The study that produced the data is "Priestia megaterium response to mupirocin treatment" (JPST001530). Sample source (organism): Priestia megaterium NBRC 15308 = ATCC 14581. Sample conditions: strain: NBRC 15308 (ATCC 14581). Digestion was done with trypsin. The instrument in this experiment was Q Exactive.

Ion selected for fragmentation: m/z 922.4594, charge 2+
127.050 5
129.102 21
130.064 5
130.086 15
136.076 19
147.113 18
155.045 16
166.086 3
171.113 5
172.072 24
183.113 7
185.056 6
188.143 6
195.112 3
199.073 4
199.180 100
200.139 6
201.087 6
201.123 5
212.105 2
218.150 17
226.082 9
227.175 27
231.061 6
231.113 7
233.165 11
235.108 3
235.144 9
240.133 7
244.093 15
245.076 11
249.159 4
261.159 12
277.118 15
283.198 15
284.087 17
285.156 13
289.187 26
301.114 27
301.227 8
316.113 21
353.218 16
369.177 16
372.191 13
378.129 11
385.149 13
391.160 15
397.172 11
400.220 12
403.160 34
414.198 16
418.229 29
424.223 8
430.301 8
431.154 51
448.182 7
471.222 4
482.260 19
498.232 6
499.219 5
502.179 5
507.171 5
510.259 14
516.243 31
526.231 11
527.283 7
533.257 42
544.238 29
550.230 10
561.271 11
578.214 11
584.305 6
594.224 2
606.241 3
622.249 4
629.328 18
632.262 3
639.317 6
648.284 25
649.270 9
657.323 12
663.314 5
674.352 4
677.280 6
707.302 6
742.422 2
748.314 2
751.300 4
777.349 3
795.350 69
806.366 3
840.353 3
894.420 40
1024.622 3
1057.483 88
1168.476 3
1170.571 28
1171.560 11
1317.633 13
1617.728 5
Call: IIGNEFIYVFDDEAAK, 0.99
Molecular formula: C86H126N18O27
Mass error: +0.1 ppm
Matched intensity: 62%
Bond coverage: 12 of 15
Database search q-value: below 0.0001
Source protein: GMP synthase [glutamine-hydrolyzing] (guaA, A0A0B6AGB1)
Protein positions: 294-309
Observed mass: 1842.904 Da
Fragment annotation:
ion	m/z
y1-H2O	129.10
y1-NH3	130.09
imm. Y	136.08
y1	147.11
IG internal	171.11
GN internal	172.07
a2	199.18
y2-H2O	200.14
EA internal	201.09
y2-NH3	201.12
y2	218.15
NE-H2O internal	226.08
b2	227.18
DD internal	231.06
FI-CO internal	233.17
NE internal	244.09
DE internal	245.08
FI internal	261.16
EF internal	277.12
IGN internal	285.16
y3	289.19
GNE internal	301.11
DEA internal	316.11
FDD internal	378.13
NEF internal	391.16
y4-H2O	400.22
IGNE internal	414.20
y4	418.23
FIY internal	424.22
GNEF internal	448.18
FDDE internal	507.17
b5-NH3	510.26
b5	527.28
y5	533.26
y6	648.28
b6-NH3	657.32
b6	674.35
y7-H2O	777.35
y7	795.35
y8	894.42
y9	1057.48
y10	1170.57
y11	1317.63
y14	1617.73